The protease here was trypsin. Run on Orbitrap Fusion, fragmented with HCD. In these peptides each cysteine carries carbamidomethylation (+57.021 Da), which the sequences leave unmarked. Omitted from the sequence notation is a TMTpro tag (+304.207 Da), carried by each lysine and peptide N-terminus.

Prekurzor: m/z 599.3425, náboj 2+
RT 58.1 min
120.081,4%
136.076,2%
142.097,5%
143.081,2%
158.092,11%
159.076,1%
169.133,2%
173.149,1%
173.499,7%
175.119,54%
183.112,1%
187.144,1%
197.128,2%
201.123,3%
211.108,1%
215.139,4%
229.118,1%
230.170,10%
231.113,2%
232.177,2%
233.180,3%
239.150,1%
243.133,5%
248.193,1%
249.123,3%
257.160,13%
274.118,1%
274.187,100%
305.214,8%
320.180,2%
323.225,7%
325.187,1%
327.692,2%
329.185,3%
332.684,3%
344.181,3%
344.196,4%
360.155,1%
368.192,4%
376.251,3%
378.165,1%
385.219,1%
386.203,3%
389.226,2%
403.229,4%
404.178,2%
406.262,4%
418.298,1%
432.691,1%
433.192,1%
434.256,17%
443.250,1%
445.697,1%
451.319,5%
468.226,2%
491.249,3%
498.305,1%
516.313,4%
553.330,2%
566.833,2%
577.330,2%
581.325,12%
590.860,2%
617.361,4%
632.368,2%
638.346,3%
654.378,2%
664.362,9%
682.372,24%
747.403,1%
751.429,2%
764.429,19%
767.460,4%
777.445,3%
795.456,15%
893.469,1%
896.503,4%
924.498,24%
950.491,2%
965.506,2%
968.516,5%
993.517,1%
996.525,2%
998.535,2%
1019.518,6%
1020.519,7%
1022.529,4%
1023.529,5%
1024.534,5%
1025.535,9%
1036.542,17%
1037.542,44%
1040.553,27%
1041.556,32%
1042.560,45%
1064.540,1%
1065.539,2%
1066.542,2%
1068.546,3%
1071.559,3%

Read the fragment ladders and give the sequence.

A neutral mass of 1196.670 Da follows from the precursor at m/z 599.3425 with charge 2+.

Reading from the C-terminal end, the y series starts at water plus a proton (19.018):
y1 175.119: +156.101 = R
y2 274.187: +99.068 = V
y3 403.229: +129.042 = E
y4 516.313: +113.084 = L/I
y5 617.361: +101.048 = T
y6 764.429: +147.068 = F
End of the y ladder to MH+: 433.25 = E with the terminal +304.21

b ions: N-terminus first, starting mass one proton (1.007):
b1 434.256: +433.249 = E with the terminal +304.21
b2 581.325: +147.069 = F
b3 682.372: +101.047 = T
b4 795.456: +113.084 = L/I
b5 924.498: +129.042 = E
MH+ - H2O - last b ion: 255.17 = a gap that fits R + V (order open)

The matching sequence is EFTLEVR, which has a calculated mass of 1196.673 Da. The ladders do not distinguish L from I.

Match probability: 99%
Matched peaks:
* 175.119 = y1
* 274.187 = y2
* 403.229 = y3
* 516.313 = y4
* 617.361 = y5
* 764.429 = y6
* 434.256 = b1
* 581.325 = b2
* 682.372 = b3
* 795.456 = b4
* 924.498 = b5
* 158.092 = y1-17
* 257.160 = y2-17
* 385.219 = y3-18
* 386.203 = y3-17
* 498.305 = y4-18
* 747.403 = y6-17
* 664.362 = b3-18
* 777.445 = b4-18
* 406.262 = a1
* 553.330 = a2
* 654.378 = a3
* 767.460 = a4
* 896.503 = a5
* 187.144 = TL-28 internal
* 197.128 = TL-18 internal
* 201.123 = EV-28 internal
* 211.108 = EV-18 internal
* 215.139 = TL internal
* 229.118 = EV internal
* 231.113 = FT-18 internal
* 243.133 = LE internal
* 249.123 = FT internal
* 344.181 = TLE internal
* 443.250 = TLEV internal
* 491.249 = FTLE internal
* 120.081 = imm. F
* 305.214 = cleaved tag